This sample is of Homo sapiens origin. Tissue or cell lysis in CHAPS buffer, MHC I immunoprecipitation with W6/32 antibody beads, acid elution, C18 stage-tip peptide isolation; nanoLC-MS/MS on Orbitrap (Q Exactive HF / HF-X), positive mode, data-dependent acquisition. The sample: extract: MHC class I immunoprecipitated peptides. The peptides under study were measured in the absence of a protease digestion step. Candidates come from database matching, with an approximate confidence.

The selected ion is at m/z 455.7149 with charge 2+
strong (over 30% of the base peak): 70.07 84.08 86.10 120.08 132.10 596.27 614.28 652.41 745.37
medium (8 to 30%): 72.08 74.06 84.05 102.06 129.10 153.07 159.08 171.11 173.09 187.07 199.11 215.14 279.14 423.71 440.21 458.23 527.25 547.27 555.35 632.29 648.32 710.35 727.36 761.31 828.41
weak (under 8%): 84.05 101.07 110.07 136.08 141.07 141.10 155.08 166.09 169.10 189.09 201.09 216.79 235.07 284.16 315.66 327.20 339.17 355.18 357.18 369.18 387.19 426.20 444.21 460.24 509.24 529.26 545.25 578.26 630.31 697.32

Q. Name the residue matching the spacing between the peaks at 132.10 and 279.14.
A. Gap of 147.04 observed, consistent with residue mass 147.04 for methionine (M) with oxidation.

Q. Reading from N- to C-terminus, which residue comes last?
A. That is leucine or isoleucine (L/I).

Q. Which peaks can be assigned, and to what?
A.
ion	m/z
y1	132.10
y2	279.14
b2	199.11
b4	387.19
b5	458.23
b6	545.25
b7	632.29
y2-CH4SO	215.14
y5-CH4SO	460.24
y6-CH4SO	547.27
y7-CH4SO	648.32
y8-CH4SO	745.37
b4-H2O	369.18
b5-H2O	440.21
b6-H2O	527.25
b7-H2O	614.28
b8-H2O	761.31
a1	74.06
a2	171.11
prec-CH4SO++	423.71
int. PTSA	357.18
int. PTSAS	444.21
P immonium	70.07
L/I immonium	86.10

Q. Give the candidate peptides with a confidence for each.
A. TPTSASSM(+15.99)L, 99%

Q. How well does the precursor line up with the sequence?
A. Referenced to the computed m/z of 455.7130, the error is +4.3 ppm.